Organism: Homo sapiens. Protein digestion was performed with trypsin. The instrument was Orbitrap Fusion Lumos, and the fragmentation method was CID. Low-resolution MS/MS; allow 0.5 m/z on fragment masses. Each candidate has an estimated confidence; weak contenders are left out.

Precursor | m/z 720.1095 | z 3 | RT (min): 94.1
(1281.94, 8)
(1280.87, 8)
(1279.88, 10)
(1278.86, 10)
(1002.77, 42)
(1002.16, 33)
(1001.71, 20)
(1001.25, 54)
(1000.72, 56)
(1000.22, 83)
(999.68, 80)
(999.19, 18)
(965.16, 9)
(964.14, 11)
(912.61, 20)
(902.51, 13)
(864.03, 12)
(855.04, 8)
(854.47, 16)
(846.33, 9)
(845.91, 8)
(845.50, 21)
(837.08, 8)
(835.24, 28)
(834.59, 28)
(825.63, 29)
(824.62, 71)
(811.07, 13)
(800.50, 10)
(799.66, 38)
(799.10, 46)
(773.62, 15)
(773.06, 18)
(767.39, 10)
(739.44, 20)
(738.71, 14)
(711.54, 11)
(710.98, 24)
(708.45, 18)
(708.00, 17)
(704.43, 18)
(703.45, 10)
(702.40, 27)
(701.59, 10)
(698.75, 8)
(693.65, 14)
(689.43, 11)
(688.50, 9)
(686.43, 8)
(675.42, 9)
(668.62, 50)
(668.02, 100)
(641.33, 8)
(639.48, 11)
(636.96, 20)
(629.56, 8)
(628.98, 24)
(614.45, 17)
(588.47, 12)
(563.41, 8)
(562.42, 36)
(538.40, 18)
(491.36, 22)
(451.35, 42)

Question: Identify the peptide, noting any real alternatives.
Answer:
1. [TMTpro]-WAPGSVK[TMTpro]PIYK[TMTpro] (98%)

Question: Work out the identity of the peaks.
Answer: y1+ (451.35), b1+ (491.36), b2+ (562.42), b2+ iso1 (563.41), y2+ (614.45), y5++ (628.98), b3-H2O+ (641.33), b7++ (668.02), a4+ (688.50), b9++ (773.06), y9++ (799.10), y4+ (824.62), y4+ iso1 (825.63), y10++ (834.59), b10++ (854.47), b6+ (902.51)

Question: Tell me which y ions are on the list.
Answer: y1, y2, y4, y5, y9 and y10.

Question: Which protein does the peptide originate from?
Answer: Large ribosomal subunit protein mL66 (MRPS18A, Q9NVS2), residues 154 to 164.

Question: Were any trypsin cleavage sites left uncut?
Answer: No missed sites.